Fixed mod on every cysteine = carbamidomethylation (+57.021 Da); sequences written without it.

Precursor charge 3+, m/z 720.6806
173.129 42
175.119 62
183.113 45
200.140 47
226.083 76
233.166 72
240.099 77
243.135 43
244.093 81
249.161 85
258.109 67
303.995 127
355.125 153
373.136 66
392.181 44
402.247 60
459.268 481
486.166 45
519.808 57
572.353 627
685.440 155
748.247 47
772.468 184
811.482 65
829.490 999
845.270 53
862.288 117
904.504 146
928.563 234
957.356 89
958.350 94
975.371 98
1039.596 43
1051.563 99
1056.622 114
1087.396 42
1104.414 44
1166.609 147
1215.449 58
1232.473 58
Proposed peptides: {"ENEMDENLEQVGSIIGNLR": "99%"}
Chemical formula: C88H146N26O35S; Monoisotopic mass: 2159.0165 Da; Precursor mass error: +1.6 ppm; Intensity explained: 84%; Bond coverage: 14 of 18; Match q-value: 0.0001; Protein's organism: Danio rerio; Residues the ladder does not order: E1-N2, M4-E6, N17-L18
Fragment annotation: 175.119 -> y1, 226.083 -> b2-H2O, 240.099 -> int EQ-H2O, 243.135 -> int LE, 244.093 -> b2, 258.109 -> int EQ, 355.125 -> b3-H2O, 373.136 -> b3, 402.247 -> y3, 459.268 -> y4, 486.166 -> b4-H2O, 519.808 -> y10-H2O^2+, 572.353 -> y5, 685.440 -> y6, 748.247 -> b6, 772.468 -> y7, 811.482 -> y8-H2O, 829.490 -> y8, 845.270 -> b7-NH3, 862.288 -> b7, 928.563 -> y9, 957.356 -> b8-H2O, 958.350 -> b8-NH3, 975.371 -> b8, 1039.596 -> y10-NH3, 1056.622 -> y10, 1087.396 -> b9-NH3, 1104.414 -> b9, 1215.449 -> b10-NH3, 1232.473 -> b10

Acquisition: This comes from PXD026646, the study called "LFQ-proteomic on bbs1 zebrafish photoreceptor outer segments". Organism(s): Danio rerio. The sample: material: photoreceptor outer segments (retina); genotype: bbs1 knockout; time: adult, 5 months; extract: sucrose gradient enriched outer segments. The peptides result from digestion with trypsin. Instrument: Q Exactive HF (fragmentation by HCD).